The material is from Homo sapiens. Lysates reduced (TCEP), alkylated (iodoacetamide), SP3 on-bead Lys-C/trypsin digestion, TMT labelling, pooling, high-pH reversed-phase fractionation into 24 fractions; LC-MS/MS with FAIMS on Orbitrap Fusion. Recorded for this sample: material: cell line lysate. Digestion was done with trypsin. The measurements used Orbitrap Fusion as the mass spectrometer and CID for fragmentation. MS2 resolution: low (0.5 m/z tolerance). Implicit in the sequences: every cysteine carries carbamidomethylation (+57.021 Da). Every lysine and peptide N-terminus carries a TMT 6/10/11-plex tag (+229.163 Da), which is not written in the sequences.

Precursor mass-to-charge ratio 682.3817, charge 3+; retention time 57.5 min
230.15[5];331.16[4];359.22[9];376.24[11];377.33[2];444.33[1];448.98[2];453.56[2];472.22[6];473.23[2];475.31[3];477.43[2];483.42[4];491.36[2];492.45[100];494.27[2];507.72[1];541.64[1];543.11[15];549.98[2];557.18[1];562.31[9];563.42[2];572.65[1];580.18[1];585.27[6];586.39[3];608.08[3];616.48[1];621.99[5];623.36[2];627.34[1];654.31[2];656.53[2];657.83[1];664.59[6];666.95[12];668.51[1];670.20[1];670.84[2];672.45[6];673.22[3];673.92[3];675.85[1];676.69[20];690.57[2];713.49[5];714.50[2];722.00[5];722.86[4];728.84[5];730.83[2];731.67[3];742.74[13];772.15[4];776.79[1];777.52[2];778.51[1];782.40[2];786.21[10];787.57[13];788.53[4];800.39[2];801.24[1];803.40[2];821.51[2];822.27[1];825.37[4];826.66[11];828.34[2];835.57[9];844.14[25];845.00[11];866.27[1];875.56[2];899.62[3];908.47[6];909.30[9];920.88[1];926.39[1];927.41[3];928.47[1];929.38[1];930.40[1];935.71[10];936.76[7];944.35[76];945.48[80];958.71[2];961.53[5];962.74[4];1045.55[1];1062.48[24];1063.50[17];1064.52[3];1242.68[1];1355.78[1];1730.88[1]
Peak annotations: -
Peptide: none found